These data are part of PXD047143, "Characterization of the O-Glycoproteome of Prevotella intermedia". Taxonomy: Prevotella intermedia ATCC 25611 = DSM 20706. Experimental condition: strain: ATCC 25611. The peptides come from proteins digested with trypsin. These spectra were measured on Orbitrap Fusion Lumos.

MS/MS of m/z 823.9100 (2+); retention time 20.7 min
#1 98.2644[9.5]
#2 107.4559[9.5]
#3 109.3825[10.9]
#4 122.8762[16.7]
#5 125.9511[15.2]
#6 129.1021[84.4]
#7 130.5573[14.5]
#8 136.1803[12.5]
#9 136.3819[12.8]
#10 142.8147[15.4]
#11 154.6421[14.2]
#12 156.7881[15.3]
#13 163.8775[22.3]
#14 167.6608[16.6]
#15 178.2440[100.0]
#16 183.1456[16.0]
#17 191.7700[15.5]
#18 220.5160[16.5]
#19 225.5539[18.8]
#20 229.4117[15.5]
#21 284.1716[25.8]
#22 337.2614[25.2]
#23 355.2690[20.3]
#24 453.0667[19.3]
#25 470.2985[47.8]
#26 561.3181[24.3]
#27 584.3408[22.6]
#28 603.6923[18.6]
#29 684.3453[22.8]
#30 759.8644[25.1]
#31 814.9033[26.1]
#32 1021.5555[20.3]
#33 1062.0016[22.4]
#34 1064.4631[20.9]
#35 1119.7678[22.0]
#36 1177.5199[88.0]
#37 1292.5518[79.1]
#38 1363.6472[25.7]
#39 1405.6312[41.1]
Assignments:
y2 +HK: 284.1716
y6: 684.3453
y11: 1177.5199
y12 +D: 1292.5518
y13 +I: 1405.6312
y14^2 +L: 759.8644
b3 +KLI: 355.2690
b4 +D: 470.2985
b6 +GG: 584.3408
b13: 1363.6472
y1-H2O: 129.1021
b3-H2O: 337.2614
prec-H2O^2: 814.9033
Putative peptide: KLIDGGTYDNQGTHK
Confidence: near certain
Other contenders: n/a
Formula: C70H111N21O25; Precursor mass error: -0.3 ppm; Bond coverage: 7 of 14; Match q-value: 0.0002; Measured neutral mass: 1645.805 Da; Specificity: one end was not made by the enzyme; Order not fixed by the main ion series: T7-D9, N10-T13, H14-K15